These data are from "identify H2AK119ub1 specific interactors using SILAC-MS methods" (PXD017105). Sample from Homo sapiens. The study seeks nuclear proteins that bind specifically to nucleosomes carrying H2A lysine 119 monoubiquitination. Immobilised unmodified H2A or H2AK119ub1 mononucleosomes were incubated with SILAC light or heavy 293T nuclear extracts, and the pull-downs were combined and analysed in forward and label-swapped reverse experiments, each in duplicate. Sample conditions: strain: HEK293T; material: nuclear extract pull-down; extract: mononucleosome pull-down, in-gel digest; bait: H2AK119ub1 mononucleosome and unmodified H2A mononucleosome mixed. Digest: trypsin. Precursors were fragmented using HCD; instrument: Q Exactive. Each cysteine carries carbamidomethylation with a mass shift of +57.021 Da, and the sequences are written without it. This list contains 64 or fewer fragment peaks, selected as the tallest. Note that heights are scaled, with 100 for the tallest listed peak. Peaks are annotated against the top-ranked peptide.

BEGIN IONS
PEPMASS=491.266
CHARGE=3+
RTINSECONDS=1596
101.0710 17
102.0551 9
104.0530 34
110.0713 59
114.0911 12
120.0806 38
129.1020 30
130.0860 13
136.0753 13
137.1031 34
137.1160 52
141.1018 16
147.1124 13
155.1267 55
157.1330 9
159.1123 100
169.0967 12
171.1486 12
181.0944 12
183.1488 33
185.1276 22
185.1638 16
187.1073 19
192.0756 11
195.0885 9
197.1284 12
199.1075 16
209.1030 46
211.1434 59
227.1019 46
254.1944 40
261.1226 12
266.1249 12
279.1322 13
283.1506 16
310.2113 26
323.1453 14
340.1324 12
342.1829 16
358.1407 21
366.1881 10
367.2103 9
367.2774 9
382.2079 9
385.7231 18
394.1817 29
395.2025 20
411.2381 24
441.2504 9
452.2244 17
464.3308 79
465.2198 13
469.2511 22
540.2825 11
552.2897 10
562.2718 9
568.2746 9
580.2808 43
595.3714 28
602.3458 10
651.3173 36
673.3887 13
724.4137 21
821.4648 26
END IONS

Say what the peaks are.
155.1267 (y1); 254.1944 (y2); 367.2774 (y3); 464.3308 (y4); 595.3714 (y5); 724.4137 (y6); 821.4648 (y7); 411.2381 (y7(2+)); 187.1073 (b2); 395.2025 (b4); 452.2244 (b5); 580.2808 (b6); 651.3173 (b7); 137.1160 (y1-H2O); 169.0967 (b2-H2O); 562.2718 (b6-H2O); 159.1123 (a2); 367.2103 (a4); 552.2897 (a6); 183.1488 (internal-PL-CO); 195.0885 (internal-HG); 199.1075 (internal-PE-CO); 209.1030 (internal-AH); 211.1434 (internal-PL); 227.1019 (internal-PE); 266.1249 (internal-AHG); 310.2113 (internal-PLV); 323.1453 (internal-HGQ); 340.1324 (internal-PEM-H2O); 342.1829 (internal-MPL); 358.1407 (internal-PEM); 394.1817 (internal-AHGQ); 441.2504 (internal-MPLV); 568.2746 (internal-PEMPL); 101.0710 (imm(Q)); 102.0551 (imm(E)); 104.0530 (imm(M)); 110.0713 (imm(H))

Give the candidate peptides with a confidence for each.
SVAHGQAPEMPLVK(+8.01) - 0.99

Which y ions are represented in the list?
y1, y2, y3, y4, y5, y6 and y7.

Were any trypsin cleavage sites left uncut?
Zero.

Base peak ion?
That's a2 at m/z 159.1123, in other words the first 2 residues (SV), charge 1+, minus CO.